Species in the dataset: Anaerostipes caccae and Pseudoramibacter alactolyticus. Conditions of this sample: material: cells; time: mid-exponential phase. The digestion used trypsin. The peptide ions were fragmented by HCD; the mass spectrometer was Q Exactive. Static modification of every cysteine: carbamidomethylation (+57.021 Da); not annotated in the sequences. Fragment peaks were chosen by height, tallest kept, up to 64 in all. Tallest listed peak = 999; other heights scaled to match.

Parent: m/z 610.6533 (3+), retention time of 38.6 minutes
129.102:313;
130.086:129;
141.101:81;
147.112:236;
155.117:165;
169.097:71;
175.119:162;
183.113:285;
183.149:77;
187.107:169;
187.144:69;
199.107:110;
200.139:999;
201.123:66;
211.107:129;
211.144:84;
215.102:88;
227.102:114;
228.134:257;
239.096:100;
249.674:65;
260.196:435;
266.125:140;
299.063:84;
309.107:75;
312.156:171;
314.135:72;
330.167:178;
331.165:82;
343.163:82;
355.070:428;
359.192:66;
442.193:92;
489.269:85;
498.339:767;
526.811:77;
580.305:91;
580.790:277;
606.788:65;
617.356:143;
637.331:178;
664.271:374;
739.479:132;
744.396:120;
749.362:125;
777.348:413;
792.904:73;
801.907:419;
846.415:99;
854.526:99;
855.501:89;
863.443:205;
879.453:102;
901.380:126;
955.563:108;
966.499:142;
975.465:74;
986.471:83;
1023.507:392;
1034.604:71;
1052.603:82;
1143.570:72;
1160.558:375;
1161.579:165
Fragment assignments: 200.14 a2 | 260.20 y2 | 801.91 y14²⁺ | 1023.51 y9 | 1160.56 y10 | 129.10 y1-H2O | 580.79 y10²⁺ | 228.13 b2 | 147.11 y1 | 330.17 internal LDT | 637.33 y11²⁺ | 312.16 internal LDT-H2O | 617.36 y5 | 966.50 y8 | 211.11 b2-NH3 | 130.09 y1-NH3 | 744.40 y13²⁺ | 879.45 y7 | 489.27 y4 | 343.16 b3 | 792.90 y14-H2O²⁺
Putative peptide: NLDTLLHGSFDKNDLK (high)
Molecular formula: C80H128N22O27 | Monoisotopic mass: 1828.9319 Da | Precursor error: +3.4 ppm | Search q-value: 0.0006 | Source protein: Pyruvate, phosphate dikinase (ppdK, E6MEY3) | Neutral mass: 1828.938 Da | Residues the ladder does not order: N1-L2, T4-L5, F10-D11, N13-D14